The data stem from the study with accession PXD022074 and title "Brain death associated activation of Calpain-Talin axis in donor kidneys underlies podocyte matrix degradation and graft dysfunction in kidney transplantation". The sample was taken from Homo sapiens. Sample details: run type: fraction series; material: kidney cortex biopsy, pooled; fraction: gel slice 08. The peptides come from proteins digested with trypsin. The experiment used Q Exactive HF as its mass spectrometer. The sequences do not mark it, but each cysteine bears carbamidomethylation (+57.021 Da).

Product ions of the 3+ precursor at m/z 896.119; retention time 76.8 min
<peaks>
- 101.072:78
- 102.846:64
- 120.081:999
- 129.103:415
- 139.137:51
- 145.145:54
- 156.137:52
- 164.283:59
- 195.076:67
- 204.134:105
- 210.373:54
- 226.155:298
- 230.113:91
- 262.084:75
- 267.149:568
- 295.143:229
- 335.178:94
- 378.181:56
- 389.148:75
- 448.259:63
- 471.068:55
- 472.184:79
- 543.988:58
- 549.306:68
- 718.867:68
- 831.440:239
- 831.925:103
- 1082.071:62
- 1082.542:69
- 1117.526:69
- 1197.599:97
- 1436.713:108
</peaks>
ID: FFTQCDILPKPFCQLEITLMGK
Reliability: high
Other candidates: -
Modifications: only the fixed ones; Calculated monoisotopic mass: 2685.3369 Da; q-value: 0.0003; Source protein: Cullin-5 (CUL5, Q93034); Taxon: Homo sapiens
Labelled peaks:
<peaks>
- 101.072:78 [immonium Q]
- 102.846:64 [n/a]
- 120.081:999 [immonium F]
- 129.103:415 [y1-18]
- 139.137:51 [n/a]
- 145.145:54 [n/a]
- 156.137:52 [n/a]
- 164.283:59 [n/a]
- 195.076:67 [n/a]
- 204.134:105 [y2]
- 210.373:54 [n/a]
- 226.155:298 [int PK]
- 230.113:91 [int TQ]
- 262.084:75 [n/a]
- 267.149:568 [a2]
- 295.143:229 [b2]
- 335.178:94 [y3]
- 378.181:56 [b3-18]
- 389.148:75 [int CDI]
- 448.259:63 [y4]
- 471.068:55 [n/a]
- 472.184:79 [n/a]
- 543.988:58 [n/a]
- 549.306:68 [y5]
- 718.867:68 [y12(2+)]
- 831.440:239 [y14(2+)]
- 831.925:103 [n/a]
- 1082.071:62 [n/a]
- 1082.542:69 [n/a]
- 1117.526:69 [n/a]
- 1197.599:97 [n/a]
- 1436.713:108 [y12]
</peaks>